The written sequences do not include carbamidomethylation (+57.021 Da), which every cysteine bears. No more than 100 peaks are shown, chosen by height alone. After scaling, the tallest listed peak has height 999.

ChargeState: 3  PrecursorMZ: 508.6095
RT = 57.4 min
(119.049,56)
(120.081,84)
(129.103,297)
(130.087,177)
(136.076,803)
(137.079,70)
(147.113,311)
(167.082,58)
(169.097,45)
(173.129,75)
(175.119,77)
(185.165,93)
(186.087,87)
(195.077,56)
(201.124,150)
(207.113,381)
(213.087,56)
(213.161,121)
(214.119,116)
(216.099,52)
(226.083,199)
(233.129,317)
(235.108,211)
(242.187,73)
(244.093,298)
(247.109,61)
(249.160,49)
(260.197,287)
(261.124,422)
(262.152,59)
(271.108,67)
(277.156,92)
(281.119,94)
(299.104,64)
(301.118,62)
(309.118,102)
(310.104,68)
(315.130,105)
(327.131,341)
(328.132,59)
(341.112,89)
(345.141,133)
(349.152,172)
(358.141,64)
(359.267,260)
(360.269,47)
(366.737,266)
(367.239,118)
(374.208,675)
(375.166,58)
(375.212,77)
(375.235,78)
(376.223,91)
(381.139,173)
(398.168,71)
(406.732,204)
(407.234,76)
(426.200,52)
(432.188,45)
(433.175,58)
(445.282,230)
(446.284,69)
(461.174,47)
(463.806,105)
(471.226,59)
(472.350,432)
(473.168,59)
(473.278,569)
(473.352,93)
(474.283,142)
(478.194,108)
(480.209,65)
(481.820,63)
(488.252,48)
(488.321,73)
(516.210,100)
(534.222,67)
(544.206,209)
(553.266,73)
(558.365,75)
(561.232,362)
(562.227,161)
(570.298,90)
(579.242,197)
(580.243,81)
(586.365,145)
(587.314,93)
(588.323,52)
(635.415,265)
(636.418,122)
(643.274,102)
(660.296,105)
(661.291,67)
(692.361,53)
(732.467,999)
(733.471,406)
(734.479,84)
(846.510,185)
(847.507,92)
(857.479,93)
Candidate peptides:
1. YANETVNPYLVIK (confidence 99%)
Calculated monoisotopic mass: 1522.8031 Da
Precursor error: +2.3 ppm
Cleavages seen: 11 of 12
Protein: Calpain-6 (CAPN6, Q9Y6Q1)
Protein positions: 532-544
Neutral mass: 1522.807 Da
Order taken from the database: Y1-A2
Matched peaks: y1-18 = 129.103 | y1-17 = 130.087 | Y immonium = 136.076 | Y immonium 13C = 137.079 | y1 = 147.113 | a2 = 207.113 | b2 = 235.108 | y2-18 = 242.187 | y2 = 260.197 | internal-ANE = 315.130 | internal-NET-18 = 327.131 | internal-NET-18 13C = 328.132 | internal-NET = 345.141 | b3 = 349.152 | y3 = 359.267 | y3 13C = 360.269 | y6^2+ = 366.737 | y6^2+ 13C = 367.239 | internal-PYL = 374.208 | internal-NPY = 375.166 | internal-PYL 13C = 375.212 | internal-YLV = 376.223 | y4 = 472.350 | internal-PYLV = 473.278 | y4 13C = 473.352 | internal-PYLV 13C = 474.283 | b4 = 478.194 | internal-NPYL = 488.252 | b5-18 = 561.232 | b5 = 579.242 | b5 13C = 580.243 | internal-PYLVI = 586.365 | y5 = 635.415 | y5 13C = 636.418 | b6-18 = 660.296 | b6-17 = 661.291 | y6 = 732.467 | y6 13C = 733.471 | y6 13C2 = 734.479 | y7 = 846.510 | y7 13C = 847.507

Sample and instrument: Taxonomy: Homo sapiens. Proteins were digested with trypsin. The technique used to fragment the peptides was HCD.